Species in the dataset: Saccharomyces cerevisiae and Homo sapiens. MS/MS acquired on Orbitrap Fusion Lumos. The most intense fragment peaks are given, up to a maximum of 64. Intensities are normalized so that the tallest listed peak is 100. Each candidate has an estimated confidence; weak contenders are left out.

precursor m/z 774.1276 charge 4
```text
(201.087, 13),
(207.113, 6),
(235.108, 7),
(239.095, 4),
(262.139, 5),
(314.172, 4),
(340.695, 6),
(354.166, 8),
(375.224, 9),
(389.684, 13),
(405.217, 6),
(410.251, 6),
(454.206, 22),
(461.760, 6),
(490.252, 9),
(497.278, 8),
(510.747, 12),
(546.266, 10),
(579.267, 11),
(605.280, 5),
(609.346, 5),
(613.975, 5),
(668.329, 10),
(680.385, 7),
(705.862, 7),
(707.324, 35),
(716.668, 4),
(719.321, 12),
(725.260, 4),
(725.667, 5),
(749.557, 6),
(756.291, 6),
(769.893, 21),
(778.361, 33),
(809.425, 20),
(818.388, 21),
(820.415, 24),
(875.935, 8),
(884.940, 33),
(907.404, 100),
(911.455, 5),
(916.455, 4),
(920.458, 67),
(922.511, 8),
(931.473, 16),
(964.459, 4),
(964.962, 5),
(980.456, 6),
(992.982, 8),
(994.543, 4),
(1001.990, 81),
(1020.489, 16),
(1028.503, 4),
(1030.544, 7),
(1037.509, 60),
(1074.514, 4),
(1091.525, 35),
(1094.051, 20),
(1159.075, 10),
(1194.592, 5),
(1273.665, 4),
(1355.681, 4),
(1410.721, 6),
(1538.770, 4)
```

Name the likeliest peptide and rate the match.
RLS[Phospho]AAQAELAYAETGAHDKVIVNDDLDK
Posterior probability: 99%

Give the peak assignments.
201.087: internal AE
207.113: internal AY-CO
235.108: internal AY
262.139: y2
314.172: internal AEL
340.695: b7-H3PO4^2+
354.166: b6^2+
375.224: y3
389.684: b7^2+
405.217: b8-H3PO4^2+
410.251: b4-H3PO4
454.206: b8^2+
461.760: b9-H3PO4^2+
490.252: y4
497.278: b10-H3PO4^2+
510.747: b9^2+
546.266: b10^2+
579.267: b5
605.280: y5
609.346: b6-H3PO4
613.975: y17^3+
668.329: y18^3+
680.385: b7-H3PO4
705.862: y12^2+
707.324: b6
719.321: y6
769.893: y14^2+
778.361: b7
809.425: b8-H3PO4
818.388: y7
820.415: y15^2+
875.935: y16-H2O^2+
884.940: y16^2+
907.404: b8
911.455: y17-H2O^2+
920.458: y17^2+
922.511: b9-H3PO4
931.473: y8
992.982: y18-H2O^2+
1001.990: y18^2+
1020.489: b9
1028.503: y19-H2O^2+
1030.544: y9
1037.509: y19^2+
1091.525: b10
1094.051: y20^2+
1273.665: y11
1410.721: y12
1538.770: y14

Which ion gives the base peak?
The annotation at m/z 907.404 is b8, which stands for the first 8 residues (RLSAAQAE), charge 1+.

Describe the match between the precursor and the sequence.
The error is -0.1 ppm relative to the theoretical m/z of 774.1277.